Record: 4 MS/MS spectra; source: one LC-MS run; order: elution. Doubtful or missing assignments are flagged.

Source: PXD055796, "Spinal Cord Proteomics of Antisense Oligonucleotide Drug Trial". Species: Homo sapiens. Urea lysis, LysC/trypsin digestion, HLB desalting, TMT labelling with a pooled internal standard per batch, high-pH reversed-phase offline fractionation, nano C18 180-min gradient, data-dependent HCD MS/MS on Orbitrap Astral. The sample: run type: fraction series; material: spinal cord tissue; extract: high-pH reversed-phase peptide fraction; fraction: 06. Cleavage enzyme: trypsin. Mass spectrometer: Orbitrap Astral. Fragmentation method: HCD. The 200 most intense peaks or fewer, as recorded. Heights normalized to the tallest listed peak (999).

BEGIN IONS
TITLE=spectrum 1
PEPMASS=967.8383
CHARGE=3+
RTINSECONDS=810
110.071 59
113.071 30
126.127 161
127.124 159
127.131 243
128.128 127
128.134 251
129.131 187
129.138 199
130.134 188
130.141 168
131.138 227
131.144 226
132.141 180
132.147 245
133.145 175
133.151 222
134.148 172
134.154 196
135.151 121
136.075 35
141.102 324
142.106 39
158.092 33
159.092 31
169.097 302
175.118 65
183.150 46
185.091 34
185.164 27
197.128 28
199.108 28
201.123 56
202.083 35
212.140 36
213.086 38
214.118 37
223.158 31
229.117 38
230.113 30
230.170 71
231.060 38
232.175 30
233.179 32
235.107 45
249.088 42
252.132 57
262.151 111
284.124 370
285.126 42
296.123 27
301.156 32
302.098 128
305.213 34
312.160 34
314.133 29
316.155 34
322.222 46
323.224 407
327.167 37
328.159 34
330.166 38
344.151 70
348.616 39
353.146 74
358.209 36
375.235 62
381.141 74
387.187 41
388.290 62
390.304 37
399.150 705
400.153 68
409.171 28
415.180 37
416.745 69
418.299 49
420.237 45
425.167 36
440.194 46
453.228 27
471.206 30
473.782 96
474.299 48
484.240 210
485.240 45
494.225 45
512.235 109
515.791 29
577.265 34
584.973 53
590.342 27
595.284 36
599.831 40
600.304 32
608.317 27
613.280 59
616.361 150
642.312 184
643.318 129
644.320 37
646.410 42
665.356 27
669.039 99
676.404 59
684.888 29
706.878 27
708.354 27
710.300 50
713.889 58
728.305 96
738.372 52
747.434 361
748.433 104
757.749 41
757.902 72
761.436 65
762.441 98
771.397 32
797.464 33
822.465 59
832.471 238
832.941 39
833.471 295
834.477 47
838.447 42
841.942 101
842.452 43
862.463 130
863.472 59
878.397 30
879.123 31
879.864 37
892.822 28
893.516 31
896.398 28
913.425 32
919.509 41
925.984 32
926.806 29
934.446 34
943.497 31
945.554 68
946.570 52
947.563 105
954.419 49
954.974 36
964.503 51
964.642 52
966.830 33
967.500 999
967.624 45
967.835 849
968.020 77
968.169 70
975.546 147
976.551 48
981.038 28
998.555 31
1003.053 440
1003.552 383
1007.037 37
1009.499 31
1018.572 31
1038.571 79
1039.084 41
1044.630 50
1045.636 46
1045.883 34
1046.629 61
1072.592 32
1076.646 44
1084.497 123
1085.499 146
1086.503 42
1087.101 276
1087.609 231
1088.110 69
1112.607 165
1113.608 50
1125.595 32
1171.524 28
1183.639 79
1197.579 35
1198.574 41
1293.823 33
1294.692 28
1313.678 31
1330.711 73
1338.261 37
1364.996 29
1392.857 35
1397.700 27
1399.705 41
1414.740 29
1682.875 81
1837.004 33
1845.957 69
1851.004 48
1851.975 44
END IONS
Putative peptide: (tmtpro)-LEVDAIVN(deam)AANSSLLGGGGVDGC(cam)IHR via the M+2 peak, 0.45; alternatively (tmtpro)-LEVDAIVNAAN(deam)SSLLGGGGVDGC(cam)IHR via the M+2 peak, 0.30; alternatively something else, 0.25
Peak annotations, taking the likeliest candidate: 833.471 b5 iso1 | 128.134 tag reporter | 132.147 tag reporter | 127.131 tag reporter | 832.471 b5 | 131.138 tag reporter | 131.144 tag reporter | 133.151 tag reporter | 129.138 tag reporter | 134.154 tag reporter | 130.134 tag reporter | 129.131 tag reporter | 642.312 y5 | 132.141 tag reporter | 133.145 tag reporter | 134.148 tag reporter | 130.141 tag reporter | 126.127 tag reporter | 127.124 tag reporter | 1085.499 y11 iso1 | 643.318 y5 iso1 | 128.128 tag reporter | 1084.497 y11 | 135.151 tag reporter | 762.441 b4 iso1 | 945.554 b6 | 761.436 b4 | 175.118 y1 | 110.071 immonium H | 1044.630 b7 | 418.299 b1 | 834.477 b5 iso2 | 1045.636 b7 iso1 | 1086.503 y11 iso2 | 646.410 b3 | 1198.574 y12 iso1 | 644.320 y5 iso2 | 390.304 a1 | 1197.579 y12 | 305.213 cleaved tag | 158.092 y1-17 | 913.425 y8 | 896.398 y8-17 | 1397.700 y14

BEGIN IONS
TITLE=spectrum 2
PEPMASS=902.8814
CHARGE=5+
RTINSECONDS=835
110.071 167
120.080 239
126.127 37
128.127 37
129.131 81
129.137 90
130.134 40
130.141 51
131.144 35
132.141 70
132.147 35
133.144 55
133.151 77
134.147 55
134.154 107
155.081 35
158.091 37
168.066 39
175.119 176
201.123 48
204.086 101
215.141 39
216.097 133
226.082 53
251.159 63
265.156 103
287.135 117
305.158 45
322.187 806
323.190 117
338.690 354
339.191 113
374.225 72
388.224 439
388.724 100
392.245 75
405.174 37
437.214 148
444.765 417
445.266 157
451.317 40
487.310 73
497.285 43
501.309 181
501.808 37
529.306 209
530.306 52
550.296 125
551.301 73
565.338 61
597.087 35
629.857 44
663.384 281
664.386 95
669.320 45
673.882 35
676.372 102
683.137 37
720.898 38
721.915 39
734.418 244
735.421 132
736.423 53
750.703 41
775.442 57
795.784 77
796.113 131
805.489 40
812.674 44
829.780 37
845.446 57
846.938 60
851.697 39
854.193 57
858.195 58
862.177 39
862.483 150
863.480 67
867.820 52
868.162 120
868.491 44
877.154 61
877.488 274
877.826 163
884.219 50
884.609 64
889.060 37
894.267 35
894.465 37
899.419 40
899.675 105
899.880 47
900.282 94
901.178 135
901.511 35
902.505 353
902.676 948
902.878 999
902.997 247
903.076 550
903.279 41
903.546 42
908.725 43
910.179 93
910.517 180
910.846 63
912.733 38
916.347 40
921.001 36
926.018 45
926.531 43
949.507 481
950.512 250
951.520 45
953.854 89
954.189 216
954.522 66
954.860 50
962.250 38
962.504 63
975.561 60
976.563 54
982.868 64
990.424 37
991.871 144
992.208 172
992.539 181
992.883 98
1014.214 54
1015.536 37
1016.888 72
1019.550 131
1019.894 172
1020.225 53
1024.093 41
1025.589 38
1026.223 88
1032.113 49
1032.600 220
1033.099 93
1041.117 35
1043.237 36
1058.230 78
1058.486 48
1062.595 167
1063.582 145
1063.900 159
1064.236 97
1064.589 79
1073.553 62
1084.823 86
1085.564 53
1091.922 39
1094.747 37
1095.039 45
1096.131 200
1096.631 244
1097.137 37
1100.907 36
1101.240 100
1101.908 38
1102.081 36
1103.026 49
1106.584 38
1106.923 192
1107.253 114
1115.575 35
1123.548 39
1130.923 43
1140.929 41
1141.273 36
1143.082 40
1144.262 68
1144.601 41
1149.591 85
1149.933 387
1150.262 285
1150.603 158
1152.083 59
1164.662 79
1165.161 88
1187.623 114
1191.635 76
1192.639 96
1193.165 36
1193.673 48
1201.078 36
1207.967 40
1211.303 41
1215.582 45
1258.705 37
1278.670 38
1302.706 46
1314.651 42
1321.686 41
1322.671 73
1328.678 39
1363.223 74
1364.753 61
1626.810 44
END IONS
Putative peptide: (tmtpro)-SHFVLIAGEPLREPVIQHGPFVMNTNEEISQAILDFR via the M+2 peak, 0.98
Molecular formula: C198[13C]7H320N52[15N]2O58S | Species: Homo sapiens
Peak annotations: 322.187 y2 | 949.507 y8 | 388.224 b4^2+ | 444.765 b5^2+ | 1149.933 b28^3+ iso1 | 338.690 b3^2+ | 1150.262 b28^3+ iso2 | 663.384 y5 | 877.488 b13^2+ | 950.512 y8 iso1 | 1096.631 b17^2+ iso1 | 734.418 y6 | 120.080 immonium F | 954.189 b23^3+ iso1 | 529.306 b2 | 1096.131 b17^2+ | 1106.923 b27^3+ iso1 | 501.309 b6^2+ | 992.539 b24^3+ iso2 | 910.517 b22^3+ iso1 | 175.119 y1 | 992.208 b24^3+ iso1 | 1062.595 y9 | 110.071 immonium H | 1150.603 b28^3+ iso3 | 445.266 b5^2+ iso1 | 862.483 y7 | 437.214 y3 | 1063.582 b26^3+ | 991.871 b24^3+ | 216.097 internal NT | 735.421 y6 iso1 | 796.113 b19^3+ iso1 | 550.296 y4 | 323.190 y2 iso1 | 287.135 internal SQA | 1107.253 b27^3+ iso2 | 339.191 b3^2+ iso1 | 134.154 tag reporter | 265.156 b2^2+ | 676.372 b3 | 388.724 b4^2+ iso1 | 1192.639 y10 iso1 | 664.386 y5 iso1 | 910.179 b22^3+ | 129.137 tag reporter | 953.854 b23^3+ | 1165.161 b18^2+ iso1 | 1149.591 b28^3+ | 129.131 tag reporter | 1164.662 b18^2+ | 795.784 b19^3+ | 133.151 tag reporter | 1191.635 y10 | 392.245 b1 | 551.301 y4 iso1 | 132.141 tag reporter | 863.480 y7 iso1 | 954.522 b23^3+ iso2 | 910.846 b22^3+ iso2 | 1364.753 b22^2+ | 877.154 b21^3+ | 565.338 b8^2+ | 975.561 b15^2+ | 775.442 b4 | 845.446 y7-17 | 134.147 tag reporter | 133.144 tag reporter | 736.423 y6 iso2 | 530.306 b2 iso1 | 130.141 tag reporter | 954.860 b23^3+ iso3 | 1032.113 b16^2+ | 201.123 internal IS | 1193.673 b19^2+ iso1 | 926.018 b14^2+ | 305.158 y2-17 | 951.520 y8 iso2 | 629.857 b9^2+ | 497.285 internal HFVL | 130.134 tag reporter | 1106.584 b27^3+ | 501.808 b6^2+ iso1 | 1258.705 b9 | 1097.137 b17^2+ iso2 | 128.127 tag reporter | 126.127 tag reporter | 158.091 y1-17 | 1193.165 b19^2+ | 132.147 tag reporter | 131.144 tag reporter | 155.081 internal GP

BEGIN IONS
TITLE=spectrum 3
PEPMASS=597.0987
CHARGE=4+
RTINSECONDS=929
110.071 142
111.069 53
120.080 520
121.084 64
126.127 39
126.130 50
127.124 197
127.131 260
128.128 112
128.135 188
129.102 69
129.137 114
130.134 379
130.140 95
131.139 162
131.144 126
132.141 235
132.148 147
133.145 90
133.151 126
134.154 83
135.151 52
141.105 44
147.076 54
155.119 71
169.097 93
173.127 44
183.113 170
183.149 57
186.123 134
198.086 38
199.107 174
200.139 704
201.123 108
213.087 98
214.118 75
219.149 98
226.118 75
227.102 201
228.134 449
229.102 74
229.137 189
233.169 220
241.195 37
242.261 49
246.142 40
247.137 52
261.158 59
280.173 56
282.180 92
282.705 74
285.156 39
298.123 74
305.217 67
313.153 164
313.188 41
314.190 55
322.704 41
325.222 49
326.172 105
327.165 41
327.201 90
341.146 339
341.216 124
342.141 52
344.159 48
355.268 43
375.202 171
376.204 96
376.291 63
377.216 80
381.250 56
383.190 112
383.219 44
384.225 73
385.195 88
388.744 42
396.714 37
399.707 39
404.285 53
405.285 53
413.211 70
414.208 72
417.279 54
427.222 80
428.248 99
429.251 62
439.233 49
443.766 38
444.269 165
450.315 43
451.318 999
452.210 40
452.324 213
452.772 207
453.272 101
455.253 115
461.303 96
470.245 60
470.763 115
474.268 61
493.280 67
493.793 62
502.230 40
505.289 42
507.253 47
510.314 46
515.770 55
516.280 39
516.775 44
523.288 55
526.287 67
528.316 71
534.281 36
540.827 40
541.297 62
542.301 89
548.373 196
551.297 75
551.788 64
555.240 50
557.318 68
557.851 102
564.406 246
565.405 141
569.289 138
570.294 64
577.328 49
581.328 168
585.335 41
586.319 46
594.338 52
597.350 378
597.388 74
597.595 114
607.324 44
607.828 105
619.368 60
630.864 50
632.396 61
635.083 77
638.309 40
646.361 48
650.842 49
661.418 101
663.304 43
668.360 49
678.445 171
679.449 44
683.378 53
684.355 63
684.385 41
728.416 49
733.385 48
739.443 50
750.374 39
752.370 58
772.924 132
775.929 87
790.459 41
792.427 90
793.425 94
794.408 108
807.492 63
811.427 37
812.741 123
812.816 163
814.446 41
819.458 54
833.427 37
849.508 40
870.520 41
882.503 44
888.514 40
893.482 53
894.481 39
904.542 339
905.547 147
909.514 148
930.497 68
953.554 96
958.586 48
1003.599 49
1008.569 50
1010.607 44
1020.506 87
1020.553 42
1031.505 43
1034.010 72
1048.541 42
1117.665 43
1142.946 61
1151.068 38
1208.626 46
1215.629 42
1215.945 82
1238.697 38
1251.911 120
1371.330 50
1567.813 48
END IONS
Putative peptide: NLISPDLGVVFLNVPENLK(tmtpro), 0.99
Molecular formula: C104[13C]7H182N24[15N]2O31 | Species: Homo sapiens
Peak annotations: 451.318 y1 | 200.139 a2 | 120.080 immonium F | 228.134 b2 | 130.134 tag reporter | 904.542 y5 | 341.146 internal PEN | 127.131 tag reporter | 564.406 y2 | 132.141 tag reporter | 452.324 y1 iso1 | 452.772 y5^2+ | 127.124 tag reporter | 128.135 tag reporter | 375.202 internal FLN | 678.445 y3 | 581.328 internal PDLGVV | 444.269 y5-17^2+ | 131.139 tag reporter | 909.514 b9 | 905.547 y5 iso1 | 132.148 tag reporter | 565.405 y2 iso1 | 133.151 tag reporter | 131.144 tag reporter | 341.216 b3 | 129.137 tag reporter | 383.190 internal PDLG | 128.128 tag reporter | 326.172 internal PDL | 453.272 y5^2+ iso1 | 661.418 y3-17 | 428.248 b4 | 376.204 internal FLN iso1 | 130.140 tag reporter | 133.145 tag reporter | 792.427 b8-18 | 327.201 internal LNV | 134.154 tag reporter | 282.705 y2^2+ | 121.084 immonium F iso1 | 807.492 y4 | 493.793 y6-17^2+ | 474.268 internal VFLN | 135.151 tag reporter | 1008.569 b10 | 126.130 tag reporter | 1003.599 y6 | 679.449 y3 iso1 | 1117.665 y7 | 790.459 y4-17 | 126.127 tag reporter | 443.766 y5-18^2+

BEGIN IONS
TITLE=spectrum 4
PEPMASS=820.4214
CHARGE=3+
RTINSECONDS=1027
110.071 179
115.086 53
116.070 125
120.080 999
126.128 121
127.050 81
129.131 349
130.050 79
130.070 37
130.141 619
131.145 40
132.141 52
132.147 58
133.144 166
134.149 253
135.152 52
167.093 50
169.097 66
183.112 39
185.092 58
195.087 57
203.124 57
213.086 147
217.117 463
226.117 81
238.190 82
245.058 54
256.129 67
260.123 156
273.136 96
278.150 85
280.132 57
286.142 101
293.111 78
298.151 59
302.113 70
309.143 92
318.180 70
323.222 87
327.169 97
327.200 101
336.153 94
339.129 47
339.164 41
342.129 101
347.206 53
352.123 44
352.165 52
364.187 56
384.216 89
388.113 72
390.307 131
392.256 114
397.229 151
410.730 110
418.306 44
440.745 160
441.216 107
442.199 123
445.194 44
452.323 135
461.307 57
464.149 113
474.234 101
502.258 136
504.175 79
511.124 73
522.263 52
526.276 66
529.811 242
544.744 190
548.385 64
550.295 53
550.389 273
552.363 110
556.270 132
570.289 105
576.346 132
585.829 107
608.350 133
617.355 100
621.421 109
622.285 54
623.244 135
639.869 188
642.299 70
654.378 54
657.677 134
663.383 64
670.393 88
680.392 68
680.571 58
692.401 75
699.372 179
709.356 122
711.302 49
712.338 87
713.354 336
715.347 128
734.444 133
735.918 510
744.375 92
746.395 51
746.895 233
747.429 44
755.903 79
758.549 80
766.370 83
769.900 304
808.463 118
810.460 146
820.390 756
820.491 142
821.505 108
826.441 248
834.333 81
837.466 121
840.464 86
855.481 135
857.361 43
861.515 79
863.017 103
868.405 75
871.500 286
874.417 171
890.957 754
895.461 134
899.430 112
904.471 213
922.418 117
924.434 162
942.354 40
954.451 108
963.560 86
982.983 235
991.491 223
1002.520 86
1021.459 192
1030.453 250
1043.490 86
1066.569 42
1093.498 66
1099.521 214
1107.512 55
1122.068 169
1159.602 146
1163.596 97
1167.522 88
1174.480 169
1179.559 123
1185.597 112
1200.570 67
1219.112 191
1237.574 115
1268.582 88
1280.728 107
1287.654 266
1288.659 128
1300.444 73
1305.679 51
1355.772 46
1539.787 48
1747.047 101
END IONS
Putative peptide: (tmtpro)-LFDQFFGEHLLESDLFPT, 0.45; alternatively something else, 0.55
Peak annotations: 120.080 immonium F | 890.957 b12^2+ | 130.141 tag reporter | 217.117 y2 | 129.131 tag reporter | 713.354 b9^2+ | 769.900 b10^2+ | 134.149 tag reporter | 826.441 b11^2+ | 982.983 b14-18^2+ | 110.071 immonium H | 1122.068 b16^2+ | 133.144 tag reporter | 1159.602 b7 | 390.307 a1 | 126.128 tag reporter | 808.463 b4 | 680.392 b3 | 132.147 tag reporter | 364.187 y3 | 132.141 tag reporter | 352.165 internal FFG | 135.152 tag reporter | 445.194 internal LESD | 131.145 tag reporter